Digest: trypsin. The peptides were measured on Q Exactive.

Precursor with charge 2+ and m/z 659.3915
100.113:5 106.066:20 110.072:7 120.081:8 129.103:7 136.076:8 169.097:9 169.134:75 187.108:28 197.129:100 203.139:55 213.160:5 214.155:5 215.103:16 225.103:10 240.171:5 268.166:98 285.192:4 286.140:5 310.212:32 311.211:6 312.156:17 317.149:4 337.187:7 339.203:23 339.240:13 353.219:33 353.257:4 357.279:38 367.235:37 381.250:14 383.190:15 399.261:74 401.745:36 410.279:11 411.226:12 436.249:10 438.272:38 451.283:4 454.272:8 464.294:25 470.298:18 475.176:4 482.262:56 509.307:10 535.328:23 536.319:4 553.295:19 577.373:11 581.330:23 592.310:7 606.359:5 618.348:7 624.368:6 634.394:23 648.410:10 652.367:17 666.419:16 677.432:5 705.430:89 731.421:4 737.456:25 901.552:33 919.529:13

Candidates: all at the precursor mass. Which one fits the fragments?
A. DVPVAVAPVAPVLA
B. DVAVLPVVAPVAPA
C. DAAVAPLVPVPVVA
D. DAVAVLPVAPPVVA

Result: A, DVPVAVAPVAPVLA. Matching the b and y ions to the spectrum gives 12 for A, 5 for B, 0 for C and 1 for D.

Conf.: almost certain, 99%
Peaks accounted for: 187.108 is a2, 203.139 is y2, 215.103 is b2, 268.166 is PVA internal, 310.212 is PVL internal, 312.156 is b3, 339.203 is AVAP internal, 367.235 is VPVA internal, 381.250 is y4-H2O, 399.261 is y4, 411.226 is b4, 438.272 is PVAVA internal, 470.298 is y5, 482.262 is b5, 535.328 is PVAVAP internal, 577.373 is PVAPVL internal, 581.330 is b6, 624.368 is a7, 652.367 is b7, 666.419 is y7, 737.456 is y8, 919.529 is b10